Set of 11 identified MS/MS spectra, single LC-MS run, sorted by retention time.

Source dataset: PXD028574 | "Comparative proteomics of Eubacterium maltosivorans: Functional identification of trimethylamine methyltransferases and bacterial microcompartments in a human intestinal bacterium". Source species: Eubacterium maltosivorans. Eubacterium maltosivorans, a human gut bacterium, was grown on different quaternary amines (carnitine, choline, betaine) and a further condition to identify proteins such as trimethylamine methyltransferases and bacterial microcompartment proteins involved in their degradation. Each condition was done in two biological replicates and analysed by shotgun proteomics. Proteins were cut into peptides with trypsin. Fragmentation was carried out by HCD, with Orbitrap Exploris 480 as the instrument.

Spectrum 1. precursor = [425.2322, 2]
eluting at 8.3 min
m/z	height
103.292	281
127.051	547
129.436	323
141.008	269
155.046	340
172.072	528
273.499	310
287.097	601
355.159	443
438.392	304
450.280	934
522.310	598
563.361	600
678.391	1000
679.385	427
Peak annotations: {"y5": 678.391, "y3": 450.280, "b3": 287.097, "y4": 563.361, "b2": 172.072, "b2-NH3": 155.046}
Match: GNDIFRK, probable, 95%
Intensity explained: 53%
Cleavages seen: 3 of 6
Protein: short-chain-enoyl-CoA hydratase (CPZ25_015200, A0A4P9CAJ7)
Order not fixed by the main ion series: G1-N2, F5-K7

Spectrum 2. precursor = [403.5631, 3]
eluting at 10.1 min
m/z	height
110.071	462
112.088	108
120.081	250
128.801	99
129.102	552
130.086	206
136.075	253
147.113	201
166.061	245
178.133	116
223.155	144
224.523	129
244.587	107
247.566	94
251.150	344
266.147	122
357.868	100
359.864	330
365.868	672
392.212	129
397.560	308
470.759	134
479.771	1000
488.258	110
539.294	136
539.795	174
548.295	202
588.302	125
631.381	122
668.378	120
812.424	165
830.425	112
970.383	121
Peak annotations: {"y9++": 479.771, "y10+++": 365.868, "y1-H2O": 129.102, "immonium H": 110.071, "b2": 251.150, "parent-H2O+++": 397.560, "y1-NH3": 130.086, "y10++": 548.295, "y1": 147.113, "y10-NH3++": 539.795, "a2": 223.155, "y10-H2O++": 539.294, "y9-H2O++": 470.759, "y6": 588.302, "immonium R-NH3": 112.088}
Match: LHTLRPAEGSK, probable, 90%
Intensity explained: 64%
Cleavages seen: 4 of 10
Protein: Large ribosomal subunit protein uL15 (rplO, A0A4P9C8A2)
Order not fixed by the main ion series: T3-R5, P6-S10

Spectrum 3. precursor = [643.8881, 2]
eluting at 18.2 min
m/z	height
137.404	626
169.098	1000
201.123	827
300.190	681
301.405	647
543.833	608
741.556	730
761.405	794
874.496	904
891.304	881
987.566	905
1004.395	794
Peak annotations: {"y9": 987.566, "y8": 874.496, "b2": 201.123, "y7": 761.405, "b3": 300.190, "y10++": 543.833}
Match: SIVIISDKNVAK, probable, 90%
Intensity explained: 50%
Cleavages seen: 4 of 11
Protein: 3-dehydroquinate synthase (aroB, A0A4P9CDT7)
Order not fixed by the main ion series: S1-I2, S6-K12

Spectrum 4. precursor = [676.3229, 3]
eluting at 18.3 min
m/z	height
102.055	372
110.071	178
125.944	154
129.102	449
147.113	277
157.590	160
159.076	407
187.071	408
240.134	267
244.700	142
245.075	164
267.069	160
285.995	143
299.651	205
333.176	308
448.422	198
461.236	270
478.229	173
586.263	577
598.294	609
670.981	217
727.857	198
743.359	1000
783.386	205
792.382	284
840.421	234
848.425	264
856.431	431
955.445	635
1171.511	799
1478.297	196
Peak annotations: {"b7": 743.359, "y10": 1171.511, "y8": 955.445, "y5": 598.294, "y10++": 586.263, "y1-H2O": 129.102, "b8": 856.431, "b2": 187.071, "a2": 159.076, "immonium E": 102.055, "y3": 333.176, "y14++": 792.382, "y1": 147.113, "y4": 461.236, "y7": 840.421, "y14-H2O++": 783.386, "y5++": 299.651, "y13++": 727.857, "immonium H": 110.071, "y8++": 478.229, "int. ED": 245.075}
Match: DAEKEGLISEDELHQGEK, secure, 99%
Intensity explained: 81%
Cleavages seen: 11 of 17
Protein: Ribosome-recycling factor (frr, A0A2A5TA57)
Order not fixed by the main ion series: D1-A2, E3-K4, G6-L7, S9-E10, E12-L13, G16-E17

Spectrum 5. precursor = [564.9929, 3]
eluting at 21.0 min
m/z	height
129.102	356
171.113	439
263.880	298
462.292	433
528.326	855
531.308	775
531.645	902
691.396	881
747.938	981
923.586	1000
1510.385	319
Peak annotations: {"y8": 923.586, "y13++": 747.938, "y14+++ 13C": 531.645, "y12++": 691.396, "y4": 528.326, "y14+++": 531.308, "a2": 171.113, "y8++": 462.292, "y1-H2O": 129.102}
Match: TPIEDTLPGKLPQRK, probable, 90%
Intensity explained: 91%
Cleavages seen: 5 of 14
Protein: Phosphoribosylformylglycinamidine synthase (CPZ25_008265, A0A4P9C7C1)
Order not fixed by the main ion series: E4-L7, P8-L11, P12-K15

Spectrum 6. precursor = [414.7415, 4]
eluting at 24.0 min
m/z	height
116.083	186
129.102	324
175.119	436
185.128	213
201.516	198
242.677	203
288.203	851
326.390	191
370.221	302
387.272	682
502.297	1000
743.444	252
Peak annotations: {"y4": 502.297, "y2": 288.203, "y3": 387.272, "y1": 175.119, "y7": 743.444, "int. IA": 185.128}
Match: QATKDAGKIAGLDVLR, probable, 90%
Intensity explained: 71%
Cleavages seen: 5 of 15
Protein: Chaperone protein DnaK (dnaK, A0A4P9CEY8)
Order not fixed by the main ion series: Q1-I9, A10-L12

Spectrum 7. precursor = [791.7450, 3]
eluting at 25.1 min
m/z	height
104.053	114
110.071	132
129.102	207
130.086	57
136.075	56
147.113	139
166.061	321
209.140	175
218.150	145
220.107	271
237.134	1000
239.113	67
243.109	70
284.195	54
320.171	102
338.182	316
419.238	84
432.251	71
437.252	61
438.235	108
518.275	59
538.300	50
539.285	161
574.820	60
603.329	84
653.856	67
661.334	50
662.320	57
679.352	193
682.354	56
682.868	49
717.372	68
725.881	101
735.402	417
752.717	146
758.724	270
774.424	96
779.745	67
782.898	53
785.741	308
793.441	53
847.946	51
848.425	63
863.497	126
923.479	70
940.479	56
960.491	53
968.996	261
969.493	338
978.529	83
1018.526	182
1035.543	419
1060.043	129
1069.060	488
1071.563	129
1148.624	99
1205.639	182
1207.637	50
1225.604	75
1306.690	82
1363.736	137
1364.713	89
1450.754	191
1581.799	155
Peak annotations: {"b2": 237.134, "y22++": 1069.060, "y10": 1035.543, "y7": 735.402, "y20++ 13C": 969.493, "b3": 338.182, "parent-H2O+++": 785.741, "y23+++": 758.724, "y20++": 968.996, "y1-H2O": 129.102, "b7": 679.352, "y15": 1450.754, "y21++": 1018.526, "y12": 1205.639, "a2": 209.140, "y5": 539.285, "y16": 1581.799, "y2": 218.150, "y1": 147.113, "y14": 1363.736, "immonium H": 110.071, "y22-H2O++": 1060.043, "y8": 863.497, "immonium M": 104.053, "y4": 438.235, "b3-H2O": 320.171, "y15++": 725.881, "y11": 1148.624, "b8-H2O": 774.424, "y12++": 603.329, "b4-H2O": 419.238, "y9": 978.529, "y13": 1306.690, "b13": 1225.604, "y8++": 432.251, "b9": 923.479, "int. GNA": 243.109, "y15-NH3++": 717.372, "int. HT": 239.113, "y13++": 653.856, "b4": 437.252, "y11++": 574.820, "y10++": 518.275, "b7-NH3": 662.320, "y1-NH3": 130.086, "immonium Y": 136.075, "y14++": 682.354, "y19++": 940.479, "y16-NH3++": 782.898, "y20-NH3++": 960.491, "y17++": 847.946, "b7-H2O": 661.334}
Match: VHTVGNAIMSGTGIGDKPVTGYAK, secure, 99%
Intensity explained: 86%
Cleavages seen: 20 of 23
Protein: Pyruvate kinase (pyk, A0A4P9C721)
Order not fixed by the main ion series: N6-A7, P18-V19, G21-Y22

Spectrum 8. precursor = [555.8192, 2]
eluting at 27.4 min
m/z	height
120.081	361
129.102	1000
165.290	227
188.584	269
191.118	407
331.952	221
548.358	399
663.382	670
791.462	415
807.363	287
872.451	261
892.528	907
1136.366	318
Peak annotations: {"y7": 892.528, "y5": 663.382, "y6": 791.462, "a2": 191.118, "y4": 548.358, "immonium F": 120.081}
Match: AFTKDFLLR, secure, 99%
Intensity explained: 55%
Cleavages seen: 4 of 8
Protein: Phosphoribosylamine--glycine ligase (purD, A0A4V1GLX6)
Order not fixed by the main ion series: A1-F2, F6-R9

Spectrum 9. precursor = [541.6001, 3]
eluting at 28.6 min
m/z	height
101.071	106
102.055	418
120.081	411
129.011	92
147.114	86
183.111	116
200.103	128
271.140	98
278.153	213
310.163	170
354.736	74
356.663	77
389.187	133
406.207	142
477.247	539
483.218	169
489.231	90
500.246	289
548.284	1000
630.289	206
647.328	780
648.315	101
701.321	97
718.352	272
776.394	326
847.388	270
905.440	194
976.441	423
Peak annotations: {"y5": 548.284, "y4": 477.247, "b8": 976.441, "immonium E": 102.055, "b2-H2O++": 120.081, "y7": 776.394, "b4": 500.246, "b6": 718.352, "b7": 847.388, "y2": 278.153, "b5-NH3": 630.289, "y8": 905.440, "b4-NH3": 483.218, "y3": 406.207, "y3-NH3": 389.187, "int. AQ": 200.103, "immonium Q": 101.071, "int. AAQ": 271.140, "b6-NH3": 701.321, "y1": 147.114}
Match: KQENFAEEVAAQMK, secure, 99%
Intensity explained: 79%
Cleavages seen: 9 of 13
Protein: Elongation factor Ts (tsf, A0A2A5TA19)
Order not fixed by the main ion series: K1-N4, F5-A6

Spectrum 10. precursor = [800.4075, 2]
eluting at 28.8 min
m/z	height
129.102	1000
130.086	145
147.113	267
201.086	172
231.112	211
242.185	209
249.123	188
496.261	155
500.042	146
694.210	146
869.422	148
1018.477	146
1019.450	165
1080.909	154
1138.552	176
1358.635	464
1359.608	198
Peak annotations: {"y1-H2O": 129.102, "y10": 1358.635, "y1": 147.113, "b2": 242.185, "y3": 496.261, "y1-NH3": 130.086}
Match: LKDVDIYEQWYK, probable, 90%
Intensity explained: 55%
Cleavages seen: 3 of 11
Protein: N-acetyl-gamma-glutamyl-phosphate reductase (argC, A0A4P9C4X8)
Order not fixed by the main ion series: L1-K2, D3-Q9, W10-Y11

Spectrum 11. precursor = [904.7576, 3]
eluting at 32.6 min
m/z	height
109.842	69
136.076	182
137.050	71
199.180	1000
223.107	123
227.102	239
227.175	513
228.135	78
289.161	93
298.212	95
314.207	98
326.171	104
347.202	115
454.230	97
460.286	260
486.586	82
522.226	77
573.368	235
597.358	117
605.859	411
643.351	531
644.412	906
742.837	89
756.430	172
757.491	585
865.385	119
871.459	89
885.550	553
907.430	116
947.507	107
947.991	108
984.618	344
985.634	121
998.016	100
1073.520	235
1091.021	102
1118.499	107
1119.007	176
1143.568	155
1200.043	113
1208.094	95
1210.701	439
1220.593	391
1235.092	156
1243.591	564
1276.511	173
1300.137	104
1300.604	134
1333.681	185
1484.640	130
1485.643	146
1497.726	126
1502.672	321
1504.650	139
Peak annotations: {"a2": 199.180, "y6": 643.351, "b2": 227.175, "y11": 1220.593, "y10": 1073.520, "y12": 1333.681, "immonium Y": 136.076, "y20++ 13C": 1119.007, "y7": 756.430, "y16++": 907.430, "y21++": 1200.043, "y20++": 1118.499, "int. DIP": 326.171, "b3": 314.207, "y3": 289.161, "y8": 871.459}
Match: ILSYGSDYDTTYIFSDDIPEKGGR, probable, 90%
Intensity explained: 34%
Cleavages seen: 11 of 23
Protein: Hydrolase (CPZ25_008270, A0A4P9C7H4)
Order not fixed by the main ion series: G5-Y8, D9-Y12, S15-D16, P19-K21, G22-R24
Probable co-eluting peptide: IIAEYQTHEGDTGSPEVQIAILTAR (3+), giving b3 298.212, y3 347.202, y4 460.286, y5 573.368, y6 644.412, y7 757.491, y8 885.550, y9 984.618, b14 1502.672